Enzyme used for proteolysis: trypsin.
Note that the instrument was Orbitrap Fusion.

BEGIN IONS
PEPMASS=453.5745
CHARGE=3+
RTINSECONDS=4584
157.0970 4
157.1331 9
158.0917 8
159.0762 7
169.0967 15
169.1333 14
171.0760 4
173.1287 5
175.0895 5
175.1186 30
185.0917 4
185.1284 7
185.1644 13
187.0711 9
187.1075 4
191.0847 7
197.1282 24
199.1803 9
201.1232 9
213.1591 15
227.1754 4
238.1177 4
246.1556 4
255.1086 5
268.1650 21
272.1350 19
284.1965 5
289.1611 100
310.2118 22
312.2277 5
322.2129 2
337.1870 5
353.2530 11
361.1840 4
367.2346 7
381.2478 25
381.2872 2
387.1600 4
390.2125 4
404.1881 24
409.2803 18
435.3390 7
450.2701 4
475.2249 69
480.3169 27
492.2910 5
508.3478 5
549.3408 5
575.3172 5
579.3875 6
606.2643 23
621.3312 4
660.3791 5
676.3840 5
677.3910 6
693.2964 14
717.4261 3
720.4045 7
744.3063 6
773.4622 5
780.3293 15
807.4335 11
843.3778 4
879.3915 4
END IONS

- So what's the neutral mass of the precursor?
  1357.702 Da, found by subtracting 1.00728 from the m/z and multiplying the difference by 3.

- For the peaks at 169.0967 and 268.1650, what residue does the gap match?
  The spacing comes out at 99.0683. That corresponds to valine (V), residue mass 99.0684.

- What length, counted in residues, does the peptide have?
  Its length is 13 residues.

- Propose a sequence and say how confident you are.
  APVIVVSSMADNR (confident)

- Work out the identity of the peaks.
  y1-NH3 = 158.0917; internal AD-CO = 159.0762; b2 = 169.0967; internal PV-CO = 169.1333; y1 = 175.1186; internal VI-CO = 185.1644; internal AD = 187.0711; internal VS = 187.1075; internal PV = 197.1282; internal VI = 213.1591; y4++ = 238.1177; b3 = 268.1650; y2-NH3 = 272.1350; y2 = 289.1611; internal PVI = 310.2118; internal VIV = 312.2277; a4 = 353.2530; b4 = 381.2478; y3-NH3 = 387.1600; y3 = 404.1881; internal PVIV = 409.2803; y4 = 475.2249; b5 = 480.3169; internal PVIVV = 508.3478; b6 = 579.3875; y5 = 606.2643; y6 = 693.2964; y7 = 780.3293; y8 = 879.3915

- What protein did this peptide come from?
  DNA-binding response regulator, LuxR family (SPO1507, Q5LTA7, Ruegeria pomeroyi), residues 88 to 100.